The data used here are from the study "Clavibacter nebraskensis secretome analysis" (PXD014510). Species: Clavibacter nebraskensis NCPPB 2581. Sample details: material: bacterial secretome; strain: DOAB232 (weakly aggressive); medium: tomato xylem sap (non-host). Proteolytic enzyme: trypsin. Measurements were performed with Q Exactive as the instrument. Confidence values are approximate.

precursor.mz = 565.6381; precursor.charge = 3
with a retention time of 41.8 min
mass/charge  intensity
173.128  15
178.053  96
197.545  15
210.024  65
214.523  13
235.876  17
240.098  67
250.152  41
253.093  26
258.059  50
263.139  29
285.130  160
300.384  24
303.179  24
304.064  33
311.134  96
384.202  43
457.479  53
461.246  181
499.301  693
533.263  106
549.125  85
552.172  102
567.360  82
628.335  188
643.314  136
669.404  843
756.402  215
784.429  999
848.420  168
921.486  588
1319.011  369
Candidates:
1) QQALGYLHDGLPVAGR: 90%
Calculated monoisotopic mass: 1693.8900 Da
Precursor error: +1.5 ppm
Matched intensity: 72%
Backbone bonds with an ion: 5 of 15
Protein's organism: Clavibacter nebraskensis
Measured neutral mass: 1693.892 Da
Fragment matches: 240.098 [b2-17] | 250.152 [y5^2+] | 253.093 [internal HD] | 303.179 [y3] | 311.134 [b3-17] | 384.202 [y8-17^2+] | 461.246 [y9^2+] | 499.301 [y5] | 533.263 [b10-18^2+] | 643.314 [b6-18] | 669.404 [y7] | 756.402 [b7-18] | 784.429 [y8] | 921.486 [y9]